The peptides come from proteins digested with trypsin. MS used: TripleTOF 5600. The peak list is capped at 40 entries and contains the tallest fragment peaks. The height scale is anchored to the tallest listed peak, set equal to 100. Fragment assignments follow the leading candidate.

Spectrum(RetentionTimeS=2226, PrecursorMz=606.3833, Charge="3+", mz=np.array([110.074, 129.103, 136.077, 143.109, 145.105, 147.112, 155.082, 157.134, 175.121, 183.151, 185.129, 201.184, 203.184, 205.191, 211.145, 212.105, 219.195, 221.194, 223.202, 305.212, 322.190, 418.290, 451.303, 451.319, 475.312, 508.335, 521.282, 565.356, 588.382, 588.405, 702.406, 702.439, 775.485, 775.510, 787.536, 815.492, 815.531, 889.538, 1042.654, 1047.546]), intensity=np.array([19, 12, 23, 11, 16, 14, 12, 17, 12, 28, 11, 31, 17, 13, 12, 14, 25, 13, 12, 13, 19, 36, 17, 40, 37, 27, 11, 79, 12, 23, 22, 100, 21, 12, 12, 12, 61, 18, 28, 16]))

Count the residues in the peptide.
Peptide length = 13 residues.

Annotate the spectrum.
m/z 451.319: y1 +K(+304.21)
m/z 508.335: y2 +G
m/z 565.356: y3 +G
m/z 775.510: y5 +PL
m/z 889.538: y7 +GG
m/z 418.290: b1 +(+304.21)-L
m/z 475.312: b2 +G
m/z 588.405: b3 +I
m/z 702.439: b4 +N
m/z 815.531: b5 +L
m/z 1042.654: b8 +LGG
m/z 815.492: y6-NH3
m/z 787.536: a5
m/z 155.082: internal-GP
m/z 211.145: internal-PL
m/z 305.212: tag ion

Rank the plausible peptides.
(+304.21)-LGINLLGGPLGGK(+304.21)
Confidence: 0.99
Other possibilities: none in contention

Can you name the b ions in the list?
b1, b2, b3, b4, b5 and b8.

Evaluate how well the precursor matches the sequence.
That is an error of -6.3 ppm, since the calculated m/z is 606.3871.